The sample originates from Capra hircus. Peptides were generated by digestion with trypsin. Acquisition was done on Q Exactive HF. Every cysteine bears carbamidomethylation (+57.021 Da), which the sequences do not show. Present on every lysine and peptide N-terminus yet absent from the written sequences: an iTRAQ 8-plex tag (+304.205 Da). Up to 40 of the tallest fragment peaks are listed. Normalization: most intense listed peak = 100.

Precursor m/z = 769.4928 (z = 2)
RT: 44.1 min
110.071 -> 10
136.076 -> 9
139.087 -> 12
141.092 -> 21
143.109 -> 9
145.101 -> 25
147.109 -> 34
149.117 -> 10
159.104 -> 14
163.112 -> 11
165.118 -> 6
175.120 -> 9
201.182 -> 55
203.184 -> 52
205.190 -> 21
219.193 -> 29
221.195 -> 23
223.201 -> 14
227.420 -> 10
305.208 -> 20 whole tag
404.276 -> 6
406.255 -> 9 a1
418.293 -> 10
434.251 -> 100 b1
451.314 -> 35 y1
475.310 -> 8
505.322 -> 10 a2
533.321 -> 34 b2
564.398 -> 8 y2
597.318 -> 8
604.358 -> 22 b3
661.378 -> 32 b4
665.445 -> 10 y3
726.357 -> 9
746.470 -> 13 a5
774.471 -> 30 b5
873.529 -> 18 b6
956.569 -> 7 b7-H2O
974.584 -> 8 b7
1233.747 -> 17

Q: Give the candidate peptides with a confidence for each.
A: EVAGLVTLK
Certainty: 0.99

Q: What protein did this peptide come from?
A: Large ribosomal subunit protein uL11m (MRPL11, A0A452ENT4), residues 107 to 115; the same sequence is also encoded elsewhere (other genes: 2).

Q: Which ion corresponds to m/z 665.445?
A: The signal at m/z 665.445 corresponds to y3, namely the last 3 residues (TLK), charge 1+.